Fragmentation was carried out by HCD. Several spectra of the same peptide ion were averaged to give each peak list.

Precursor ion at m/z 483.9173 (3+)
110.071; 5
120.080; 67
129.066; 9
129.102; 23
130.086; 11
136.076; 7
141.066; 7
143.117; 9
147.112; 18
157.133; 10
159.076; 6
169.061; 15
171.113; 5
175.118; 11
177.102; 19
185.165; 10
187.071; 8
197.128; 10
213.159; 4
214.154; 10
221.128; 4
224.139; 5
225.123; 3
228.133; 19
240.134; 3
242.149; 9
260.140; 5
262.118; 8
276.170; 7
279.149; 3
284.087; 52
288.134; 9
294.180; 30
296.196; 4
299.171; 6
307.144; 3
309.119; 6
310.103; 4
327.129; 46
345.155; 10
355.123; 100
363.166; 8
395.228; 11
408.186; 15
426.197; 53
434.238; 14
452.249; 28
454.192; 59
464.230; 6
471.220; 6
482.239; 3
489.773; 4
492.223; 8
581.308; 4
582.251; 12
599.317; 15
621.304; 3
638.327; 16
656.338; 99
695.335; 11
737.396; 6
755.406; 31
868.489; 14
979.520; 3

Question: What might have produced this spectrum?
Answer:
1) E[Glu->pyro-Glu]GDAVQLVGFGTFK - 0.99

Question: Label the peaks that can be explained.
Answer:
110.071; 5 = none
120.080; 67 = imm. F
129.066; 9 = none
129.102; 23 = y1-18
130.086; 11 = y1-17
136.076; 7 = none
141.066; 7 = a2
143.117; 9 = internal AV-28
147.112; 18 = y1
157.133; 10 = none
159.076; 6 = internal GT
169.061; 15 = b2
171.113; 5 = internal AV
175.118; 11 = none
177.102; 19 = none
185.165; 10 = internal LV-28
187.071; 8 = internal DA
197.128; 10 = none
213.159; 4 = internal LV
214.154; 10 = internal QL-28
221.128; 4 = none
224.139; 5 = none
225.123; 3 = none
228.133; 19 = internal VQ
240.134; 3 = none
242.149; 9 = internal QL
260.140; 5 = none
262.118; 8 = internal GFG
276.170; 7 = y2-18
279.149; 3 = none
284.087; 52 = b3
288.134; 9 = none
294.180; 30 = y2
296.196; 4 = none
299.171; 6 = internal AVQ
307.144; 3 = none
309.119; 6 = none
310.103; 4 = none
327.129; 46 = a4
345.155; 10 = none
355.123; 100 = b4
363.166; 8 = internal GFGT
395.228; 11 = y3
408.186; 15 = none
426.197; 53 = a5
434.238; 14 = y4-18
452.249; 28 = y4
454.192; 59 = b5
464.230; 6 = none
471.220; 6 = none
482.239; 3 = none
489.773; 4 = y9-18^2
492.223; 8 = none
581.308; 4 = y5-18
582.251; 12 = b6
599.317; 15 = y5
621.304; 3 = none
638.327; 16 = y6-18
656.338; 99 = y6
695.335; 11 = b7
737.396; 6 = y7-18
755.406; 31 = y7
868.489; 14 = y8
979.520; 3 = y9-17

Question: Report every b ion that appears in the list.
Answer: b2, b3, b4, b5, b6 and b7.

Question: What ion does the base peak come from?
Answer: m/z 355.123 is due to b4, that is, the first 4 residues (EGDA), charge 1+.

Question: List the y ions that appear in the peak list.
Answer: y1, y2, y3, y4, y5, y6, y7 and y8.

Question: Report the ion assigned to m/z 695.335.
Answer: The peak at m/z 695.335 is the ion b7, which here means the first 7 residues (EGDAVQL), charge 1+.